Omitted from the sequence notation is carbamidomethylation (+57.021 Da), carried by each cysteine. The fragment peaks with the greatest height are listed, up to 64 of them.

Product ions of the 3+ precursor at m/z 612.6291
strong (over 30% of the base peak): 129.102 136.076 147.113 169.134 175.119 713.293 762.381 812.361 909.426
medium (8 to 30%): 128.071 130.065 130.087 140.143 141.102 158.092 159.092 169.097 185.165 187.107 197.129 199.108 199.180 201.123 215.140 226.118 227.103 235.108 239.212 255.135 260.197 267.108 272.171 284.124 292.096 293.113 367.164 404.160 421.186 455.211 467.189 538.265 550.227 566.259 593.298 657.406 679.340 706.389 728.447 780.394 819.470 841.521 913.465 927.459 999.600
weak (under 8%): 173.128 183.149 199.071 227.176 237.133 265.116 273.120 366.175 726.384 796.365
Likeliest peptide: AEEHVLTFPVYEMDR (firm)
Chemical formula: C82H122N20O26S
Share of listed intensity explained: 54%
Backbone bonds with an ion: 10 of 14
Neutral mass: 1834.865 Da
Explained peaks: 136.076 [Imm-Y], 158.092 [y1-NH3], 169.134 [internal PV-CO], 175.119 [y1], 197.129 [internal PV], 215.140 [internal LT], 237.133 [internal HV], 265.116 [internal YE-CO], 267.108 [y4-NH3^2], 273.120 [y2-NH3], 293.113 [internal YE], 366.175 [internal EHV], 404.160 [y3-NH3], 421.186 [y3], 455.211 [y7^2], 467.189 [b4], 538.265 [a5], 550.227 [y4], 566.259 [b5], 679.340 [b6], 713.293 [y5], 762.381 [b7-H2O], 780.394 [b7], 812.361 [y6], 927.459 [b8]

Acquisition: The study covers Caenorhabditis elegans and Homo sapiens. The sample was digested using trypsin. The spectra come from Q Exactive HF, and fragmentation was by HCD.